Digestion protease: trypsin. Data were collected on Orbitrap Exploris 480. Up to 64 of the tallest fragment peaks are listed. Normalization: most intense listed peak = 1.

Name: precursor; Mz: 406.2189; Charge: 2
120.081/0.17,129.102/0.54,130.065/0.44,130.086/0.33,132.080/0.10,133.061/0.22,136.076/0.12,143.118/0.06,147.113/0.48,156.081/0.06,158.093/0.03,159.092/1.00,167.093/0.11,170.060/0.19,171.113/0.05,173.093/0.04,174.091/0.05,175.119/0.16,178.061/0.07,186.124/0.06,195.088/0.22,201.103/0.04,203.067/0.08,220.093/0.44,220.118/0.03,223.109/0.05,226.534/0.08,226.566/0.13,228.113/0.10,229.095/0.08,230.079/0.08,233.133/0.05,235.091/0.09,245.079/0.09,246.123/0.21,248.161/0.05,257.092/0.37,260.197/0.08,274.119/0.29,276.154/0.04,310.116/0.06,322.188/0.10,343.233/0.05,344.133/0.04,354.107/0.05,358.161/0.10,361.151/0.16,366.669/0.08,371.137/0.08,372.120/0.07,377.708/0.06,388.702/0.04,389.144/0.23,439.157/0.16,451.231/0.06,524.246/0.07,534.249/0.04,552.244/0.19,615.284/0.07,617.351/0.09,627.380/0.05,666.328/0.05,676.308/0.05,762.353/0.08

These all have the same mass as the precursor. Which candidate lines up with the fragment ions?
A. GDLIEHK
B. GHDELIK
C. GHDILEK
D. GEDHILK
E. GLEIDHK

B, which is GHDELIK. Matching b and y ions: 2 for A, 8 for B, 6 for C, 5 for D and 3 for E.

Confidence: 0.98
Peak assignments:
147.11 → y1
260.20 → y2
617.35 → y5
377.71 → y6(2+)
195.09 → b2
310.12 → b3
439.16 → b4
552.24 → b5
129.10 → y1-18
130.09 → y1-17
167.09 → a2
524.25 → a5
358.16 → internal DEL